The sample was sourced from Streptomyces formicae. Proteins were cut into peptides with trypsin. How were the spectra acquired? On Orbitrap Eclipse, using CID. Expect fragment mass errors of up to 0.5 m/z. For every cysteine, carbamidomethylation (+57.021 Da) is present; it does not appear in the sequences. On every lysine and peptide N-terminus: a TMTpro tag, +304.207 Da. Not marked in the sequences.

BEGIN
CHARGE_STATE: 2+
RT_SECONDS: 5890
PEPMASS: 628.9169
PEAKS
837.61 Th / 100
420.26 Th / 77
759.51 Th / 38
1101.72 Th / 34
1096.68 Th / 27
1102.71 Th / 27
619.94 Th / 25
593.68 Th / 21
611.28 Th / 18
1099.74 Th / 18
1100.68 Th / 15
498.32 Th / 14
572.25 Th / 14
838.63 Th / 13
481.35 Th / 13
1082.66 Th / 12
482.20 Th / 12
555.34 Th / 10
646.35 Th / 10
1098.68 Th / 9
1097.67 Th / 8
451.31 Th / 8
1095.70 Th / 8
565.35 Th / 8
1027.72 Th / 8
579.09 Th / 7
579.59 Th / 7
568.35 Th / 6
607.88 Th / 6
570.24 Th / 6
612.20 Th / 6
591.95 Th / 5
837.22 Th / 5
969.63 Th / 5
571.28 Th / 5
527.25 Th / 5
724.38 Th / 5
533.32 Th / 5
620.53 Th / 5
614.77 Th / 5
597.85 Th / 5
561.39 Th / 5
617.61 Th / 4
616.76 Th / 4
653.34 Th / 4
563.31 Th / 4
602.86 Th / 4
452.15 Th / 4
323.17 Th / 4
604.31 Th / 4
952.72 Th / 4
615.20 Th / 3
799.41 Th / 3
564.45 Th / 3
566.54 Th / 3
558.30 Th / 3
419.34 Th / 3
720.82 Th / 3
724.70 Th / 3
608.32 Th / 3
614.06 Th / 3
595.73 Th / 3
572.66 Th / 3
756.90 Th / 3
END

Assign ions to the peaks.
y4: 498.32
y5: 611.28
y7: 837.61
b1: 420.26
b2: 533.32
b3: 646.35
b4: 759.51
b6: 969.63
b7: 1082.66
y4-NH3: 481.35
prec-H2O(2+): 619.94
y5 iso1: 612.20
y7 iso1: 838.63

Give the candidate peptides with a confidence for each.
DLLIPLLR
Posterior probability: 0.99

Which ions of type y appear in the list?
y4, y5 and y7.

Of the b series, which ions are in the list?
b1, b2, b3, b4, b6 and b7.

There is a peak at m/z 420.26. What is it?
The peak at m/z 420.26 is assigned to b1, which represents the first residue (D), charge 1+.

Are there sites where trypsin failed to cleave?
No missed cleavages.